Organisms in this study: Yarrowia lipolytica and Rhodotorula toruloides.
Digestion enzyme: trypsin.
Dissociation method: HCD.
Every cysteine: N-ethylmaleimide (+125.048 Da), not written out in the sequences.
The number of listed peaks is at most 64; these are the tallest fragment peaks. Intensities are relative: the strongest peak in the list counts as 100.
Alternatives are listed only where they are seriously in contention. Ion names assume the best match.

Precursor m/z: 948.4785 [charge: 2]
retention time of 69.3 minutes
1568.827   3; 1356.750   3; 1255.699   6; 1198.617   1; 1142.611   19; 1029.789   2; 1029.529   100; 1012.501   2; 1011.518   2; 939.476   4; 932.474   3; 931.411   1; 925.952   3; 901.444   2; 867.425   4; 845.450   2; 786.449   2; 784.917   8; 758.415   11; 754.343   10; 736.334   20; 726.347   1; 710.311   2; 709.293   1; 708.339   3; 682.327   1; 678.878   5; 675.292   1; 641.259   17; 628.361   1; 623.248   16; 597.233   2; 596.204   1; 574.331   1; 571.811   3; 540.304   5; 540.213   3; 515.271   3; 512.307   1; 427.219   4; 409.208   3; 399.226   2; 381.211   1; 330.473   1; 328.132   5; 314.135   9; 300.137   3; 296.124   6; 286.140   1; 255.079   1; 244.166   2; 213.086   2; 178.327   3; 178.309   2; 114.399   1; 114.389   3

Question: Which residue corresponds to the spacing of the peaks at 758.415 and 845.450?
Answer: It works out to 87.035, which fits serine (S) (residue mass 87.032).

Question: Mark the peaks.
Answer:
244.166,y2
574.331,y5
758.415,y7
845.450,y8
932.474,y9
1029.529,y10
515.271,y10(2+)
1142.611,y11
571.811,y11(2+)
1255.699,y12
1356.750,y13
678.878,y13(2+)
1568.827,y15
784.917,y15(2+)
328.132,b2
540.213,b4
641.259,b5
754.343,b6
867.425,b7
1011.518,y10-H2O
1012.501,y10-NH3
623.248,b5-H2O
736.334,b6-H2O
300.137,a2
726.347,a6
939.476,parent-H2O(2+)
213.086,internal PD
296.124,internal PDT-H2O
314.135,internal PDT
427.219,internal PDTL
540.304,internal PDTLL

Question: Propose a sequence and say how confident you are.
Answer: CVPDTLLPSSPSSSRPK
How sure: very high, 99%

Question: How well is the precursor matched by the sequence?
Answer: Error -1.8 ppm vs. calculated m/z 948.4802.

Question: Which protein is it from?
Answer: Putative cytoplasm protein (AAT19DRAFT_15732, A0A2T0A4N2, Rhodotorula toruloides), residues 716 to 732 (not unique: other genes encoding it, 1).

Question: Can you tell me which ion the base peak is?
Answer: m/z 1029.529 is assigned as y10, that is, the last 10 residues (PSSPSSSRPK), charge 1+.

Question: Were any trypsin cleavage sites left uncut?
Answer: There are none.